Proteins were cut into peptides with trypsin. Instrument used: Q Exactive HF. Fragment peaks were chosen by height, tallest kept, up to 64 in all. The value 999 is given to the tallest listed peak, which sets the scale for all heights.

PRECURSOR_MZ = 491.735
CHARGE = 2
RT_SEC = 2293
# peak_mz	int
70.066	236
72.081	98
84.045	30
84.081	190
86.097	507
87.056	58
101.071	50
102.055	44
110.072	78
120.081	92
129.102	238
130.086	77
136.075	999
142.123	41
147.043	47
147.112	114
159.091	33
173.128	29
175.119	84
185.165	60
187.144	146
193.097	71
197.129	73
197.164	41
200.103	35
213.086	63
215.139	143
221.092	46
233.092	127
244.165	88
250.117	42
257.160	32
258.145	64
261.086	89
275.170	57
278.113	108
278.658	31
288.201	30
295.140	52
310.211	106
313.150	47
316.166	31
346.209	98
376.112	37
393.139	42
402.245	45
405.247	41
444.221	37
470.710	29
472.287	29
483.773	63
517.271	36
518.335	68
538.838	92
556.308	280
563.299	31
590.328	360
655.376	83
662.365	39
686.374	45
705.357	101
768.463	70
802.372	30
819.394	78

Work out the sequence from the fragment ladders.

The 2+ precursor at m/z 491.735 corresponds to a neutral mass of 981.455 Da.

y fragments, read from the C-terminus, starting with one water and one proton (19.018):
y1 147.112: +128.094 = K
y2 275.170: +128.058 = Q
y3 346.209: +71.039 = A
y5 590.328: +244.119 = perhaps F + P, or L/I + M (order unknown)
y6 705.357: +115.029 = D
y7 819.394: +114.037 = N
What is left from the last y ion to MH+: 163.07 = Y

The b series is read from the N-terminus and starts from a proton (1.007):
b2 278.113: +277.106 = perhaps N + Y (order unknown)
b3 393.139: +115.026 = D

Together the steps give YND{244.119}AQK, with each open stretch written as its mass.

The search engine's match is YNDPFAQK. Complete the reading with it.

The gap of 244.119 is PF, calculated 244.121.
Its calculated mass is 981.456 Da, and the precursor gives 981.455.

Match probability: 99%
What each peak is: 147.112 (y1), 275.170 (y2), 346.209 (y3), 590.328 (y5), 705.357 (y6), 819.394 (y7), 278.113 (b2), 393.139 (b3), 129.102 (y1-H2O), 130.086 (y1-NH3), 257.160 (y2-H2O), 258.145 (y2-NH3), 802.372 (y7-NH3), 261.086 (b2-NH3), 376.112 (b3-NH3), 250.117 (a2), 200.103 (int AQ), 213.086 (int DP), 316.166 (int PFA), 444.221 (int PFAQ), 70.066 (imm P), 84.045 (imm Q-NH3), 84.081 (imm K-NH3), 87.056 (imm N), 101.071 (imm Q), 120.081 (imm F), 136.075 (imm Y)